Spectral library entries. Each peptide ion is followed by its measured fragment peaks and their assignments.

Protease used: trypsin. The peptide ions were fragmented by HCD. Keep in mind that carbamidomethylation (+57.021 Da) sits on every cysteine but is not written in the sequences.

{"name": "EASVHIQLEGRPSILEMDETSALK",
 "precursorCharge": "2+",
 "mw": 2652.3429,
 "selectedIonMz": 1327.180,
 "peak_list": [[110.072,16.3,"Imm-H"],[129.103,9.7,"y1-H2O"],[138.055,11.6],[147.113,10.6,"y1"],[204.087,21.2],[214.280,54.0],[260.197,12.5,"y2"],[270.109,12.7,"b3-H2O"],[288.120,4.9,"b3"],[331.234,15.8,"y3"],[369.178,8.0,"b4-H2O"],[418.266,27.0,"y4"],[478.241,9.0],[496.253,18.8,"a5"],[506.237,22.4,"b5-H2O"],[517.301,10.4],[519.314,26.8,"y5"],[524.247,68.4,"b5"],[609.337,11.9,"a6"],[619.320,18.5,"b6-H2O"],[630.346,8.4,"y6-H2O"],[637.331,49.7,"b6"],[648.357,46.8,"y6"],[747.380,9.5,"b7-H2O"],[763.385,14.6,"y7"],[765.388,23.5,"b7"],[878.471,21.0,"b8"],[880.472,7.6,"b16++"],[894.428,18.3,"y8"],[989.506,8.1,"b9-H2O"],[1003.504,9.1,"b18++"],[1007.514,24.2,"b9"],[1023.471,9.1,"y9"],[1068.024,11.0,"b19++"],[1109.546,7.5,"b20-H2O++"],[1119.053,9.8],[1134.090,22.4,"y20++"],[1136.555,11.3,"y10"],[1144.554,11.6],[1153.066,18.9,"b21-H2O++"],[1162.068,8.6,"b21++"],[1179.576,4.8],[1180.580,10.7],[1183.594,9.1],[1188.580,30.8,"b22-H2O++"],[1197.585,22.3,"b22++"],[1220.637,34.5,"b11"],[1254.124,18.8,"b23++"],[1263.142,13.3],[1309.172,10.5],[1318.175,52.2,"precursor-H2O++"],[1318.676,100.0,"precursor-NH3++"],[1433.715,19.1,"y13"],[1517.792,8.0],[1646.844,21.0,"y15"],[1759.929,11.4,"b16"],[1775.879,4.8,"y16"],[1776.882,10.3],[1888.979,7.8,"y17"],[2000.013,13.0,"y18-NH3"],[2006.003,11.6,"b18"],[2007.004,17.2,"b18 isotope"],[2018.018,12.0],[2135.043,4.7,"b19"]]}
Confidence in the match: firm